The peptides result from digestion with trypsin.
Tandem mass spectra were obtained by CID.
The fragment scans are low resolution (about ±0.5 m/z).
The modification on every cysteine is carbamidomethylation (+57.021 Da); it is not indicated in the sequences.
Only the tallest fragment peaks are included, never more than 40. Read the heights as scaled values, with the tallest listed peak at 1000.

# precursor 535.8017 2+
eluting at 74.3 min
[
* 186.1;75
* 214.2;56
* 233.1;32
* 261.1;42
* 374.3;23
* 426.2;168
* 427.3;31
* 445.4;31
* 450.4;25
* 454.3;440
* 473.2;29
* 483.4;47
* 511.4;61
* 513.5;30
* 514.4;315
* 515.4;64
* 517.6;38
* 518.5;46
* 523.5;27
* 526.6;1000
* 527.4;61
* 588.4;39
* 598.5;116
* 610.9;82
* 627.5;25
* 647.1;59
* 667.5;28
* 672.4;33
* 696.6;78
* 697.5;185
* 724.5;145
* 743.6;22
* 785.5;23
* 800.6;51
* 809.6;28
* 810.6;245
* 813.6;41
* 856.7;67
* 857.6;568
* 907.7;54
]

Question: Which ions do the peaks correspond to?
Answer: 426.2 -> y4; 483.4 -> y5; 598.5 -> y6; 697.5 -> y7; 810.6 -> y8; 907.7 -> y9; 454.3 -> y9^2; 261.1 -> b2; 374.3 -> b3; 588.4 -> b5; 627.5 -> b6-H2O; 233.1 -> a2; 445.4 -> a4; 526.6 -> parent-H2O^2; 427.3 -> y4 13C

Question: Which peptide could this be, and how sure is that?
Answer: YPLVDGALSK[+8.0142]
ID confidence: almost certain
Other possibilities: n/a

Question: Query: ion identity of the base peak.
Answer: The m/z 526.6 peak is parent-H2O^2, meaning the whole peptide after loss of water.

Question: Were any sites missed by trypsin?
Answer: No site was missed.

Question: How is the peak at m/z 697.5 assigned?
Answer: m/z 697.5: y7, the last 7 residues (VDGALSK), charge 1+.